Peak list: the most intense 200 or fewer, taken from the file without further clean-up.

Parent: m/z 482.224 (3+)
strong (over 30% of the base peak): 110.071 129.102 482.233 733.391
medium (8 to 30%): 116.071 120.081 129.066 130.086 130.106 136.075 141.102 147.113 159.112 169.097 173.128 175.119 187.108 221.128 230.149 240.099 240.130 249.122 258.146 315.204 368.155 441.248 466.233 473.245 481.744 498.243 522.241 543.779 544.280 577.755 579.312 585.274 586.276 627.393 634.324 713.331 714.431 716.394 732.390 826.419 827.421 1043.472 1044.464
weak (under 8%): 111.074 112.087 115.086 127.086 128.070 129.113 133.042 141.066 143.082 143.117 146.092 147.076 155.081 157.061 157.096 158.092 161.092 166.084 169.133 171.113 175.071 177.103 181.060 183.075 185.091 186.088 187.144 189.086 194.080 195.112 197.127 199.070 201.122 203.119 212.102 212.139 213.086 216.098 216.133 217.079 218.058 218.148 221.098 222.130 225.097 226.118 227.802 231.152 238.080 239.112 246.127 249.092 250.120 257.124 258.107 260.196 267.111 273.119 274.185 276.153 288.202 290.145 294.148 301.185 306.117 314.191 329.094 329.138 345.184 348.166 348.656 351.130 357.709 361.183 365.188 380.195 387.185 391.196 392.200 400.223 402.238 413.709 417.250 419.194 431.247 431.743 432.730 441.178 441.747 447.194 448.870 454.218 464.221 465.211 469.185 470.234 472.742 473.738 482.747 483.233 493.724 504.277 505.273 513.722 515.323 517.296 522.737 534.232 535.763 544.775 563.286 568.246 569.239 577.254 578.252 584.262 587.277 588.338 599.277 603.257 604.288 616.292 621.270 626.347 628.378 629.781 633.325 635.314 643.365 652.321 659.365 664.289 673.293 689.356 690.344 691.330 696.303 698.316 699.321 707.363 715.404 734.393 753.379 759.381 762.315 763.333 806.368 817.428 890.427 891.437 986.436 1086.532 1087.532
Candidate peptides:
- VSSQGC[Carbamidomethyl]LQSHADR (prob. 0.99)
Monoisotopic mass: 1443.6525 Da
Share of listed intensity explained: 22%
From protein: ATPase family AAA domain-containing protein 5 (Atad5, Q4QY64)
Residues: 450-462
Neutral mass: 1443.650 Da
Ions assigned: 110.071 (imm. H); 585.274 (y5); 175.119 (y1); 713.331 (y6); 1043.472 (y9); 826.419 (y7); 159.112 (a2); 577.755 (y10-17^2); 498.243 (y4); 827.421 (y7 iso1); 169.097 (b2-18); 522.241 (y9^2); 586.276 (y5 iso1); 187.108 (b2); 986.436 (y8); 361.183 (y3); 578.252 (y10-17^2 iso1); 534.232 (b10-17^2); 133.042 (imm. C(cam)); 158.092 (y1-17); 290.145 (y2); 696.303 (y6-17); 112.087 (imm. R-17); 413.709 (y7^2); 621.270 (y11-17^2); 577.254 (y10-18^2); 493.724 (y8^2); 111.074 (imm. H iso1); 348.656 (y6-17^2); 673.293 (y12^2); 587.277 (y5 iso2); 348.166 (y6-18^2); 273.119 (y2-17); 568.246 (y5-17); 629.781 (y11^2); 129.113 (imm. R); 664.289 (y12-18^2); 513.722 (y9-17^2)

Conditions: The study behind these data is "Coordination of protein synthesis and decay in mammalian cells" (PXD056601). Sample source (organism): Mus musculus. The digesting enzyme was trypsin. Spectra from Orbitrap Exploris 480, fragmentation method HCD.